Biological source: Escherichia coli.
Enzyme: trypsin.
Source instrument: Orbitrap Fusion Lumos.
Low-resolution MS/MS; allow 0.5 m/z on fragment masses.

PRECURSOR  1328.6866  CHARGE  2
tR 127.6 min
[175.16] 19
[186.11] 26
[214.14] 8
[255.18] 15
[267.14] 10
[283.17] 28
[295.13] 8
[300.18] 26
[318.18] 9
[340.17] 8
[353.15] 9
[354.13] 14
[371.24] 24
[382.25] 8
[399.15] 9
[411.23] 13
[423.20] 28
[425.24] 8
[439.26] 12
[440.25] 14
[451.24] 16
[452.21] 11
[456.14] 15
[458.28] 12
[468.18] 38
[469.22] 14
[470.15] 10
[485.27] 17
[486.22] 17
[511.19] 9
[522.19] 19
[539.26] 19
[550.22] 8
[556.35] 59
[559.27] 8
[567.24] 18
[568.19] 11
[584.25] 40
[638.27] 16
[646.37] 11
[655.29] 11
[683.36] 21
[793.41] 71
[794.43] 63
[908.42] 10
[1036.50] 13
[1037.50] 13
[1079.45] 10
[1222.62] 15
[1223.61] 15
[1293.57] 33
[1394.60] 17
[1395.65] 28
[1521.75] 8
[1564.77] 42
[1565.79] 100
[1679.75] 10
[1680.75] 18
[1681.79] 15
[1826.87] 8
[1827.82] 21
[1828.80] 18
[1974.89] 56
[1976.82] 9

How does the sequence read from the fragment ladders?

Precursor m/z = 1328.6866, charge = 2+, neutral mass = 2655.359 Da.

y series, read from the C-terminus, beginning at water plus a proton (19.018):
y1 175.16: +156.14 = R
y? 458.28: +283.12 = a gap that fits P + W (order open)
y? 559.27: +100.99 = T
y? 646.37: +87.10 = S
y? 793.41: +147.04 = F
y? 908.42: +115.01 = D
y? 1036.50: +128.08 = K/Q
y? 1222.62: +186.12 = a gap that fits W, or A + D, or E + G, or S + V (order open)
y? 1293.57: +70.95 = A
y? 1394.60: +101.03 = T
y? 1564.77: +170.17 = a gap that fits A + V, or G + L/I (order open)
y? 1679.75: +114.98 = D
y? 1826.87: +147.12 = F
Last y ion to MH+: 829.50 = a stretch that the mass alone does not identify

b ladder (N-terminus first), start = proton (1.007):
b2 186.11: +185.10 = a gap that fits A + N, or G + K/Q (order open)
b3 300.18: +114.07 = N
b4 371.24: +71.06 = A
b5 485.27: +114.03 = N
b6 584.25: +98.98 = V
b7 683.36: +99.11 = V

Between the cleavages of b 683.36 and y 1826.87, by the precursor mass: 147.14 = F

Reading, N- to C-terminus: [gap 185.10]NANVVFFD[gap 170.17]TA[gap 186.12](K/Q)DFST[gap 283.12]R (unresolved stretches are given as masses).

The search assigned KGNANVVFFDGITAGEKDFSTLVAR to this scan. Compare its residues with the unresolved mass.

185.10: KG, 185.116 by calculation
170.17: GI, 170.106 by calculation
186.12: GE, 186.064 by calculation
283.12: LVA, 283.190 by calculation
Its calculated mass is 2655.366 Da, and the precursor gives 2655.359.

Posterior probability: 99%
Identified fragments:
175.16 → y1
186.11 → b2
283.17 → b3-NH3
300.18 → b3
353.15 → b4-H2O
354.13 → b4-NH3
371.24 → b4
440.25 → y4-H2O
458.28 → y4
468.18 → b5-NH3
469.22 → b5-NH3 isotope
485.27 → b5
556.35 → a6
559.27 → y5
567.24 → b6-NH3
584.25 → b6
638.27 → y12-H2O++
646.37 → y6
655.29 → a7
683.36 → b7
793.41 → y7
908.42 → y8
1036.50 → y9
1222.62 → y11
1223.61 → y11 isotope
1293.57 → y12
1394.60 → y13
1564.77 → y15
1679.75 → y16
1826.87 → y17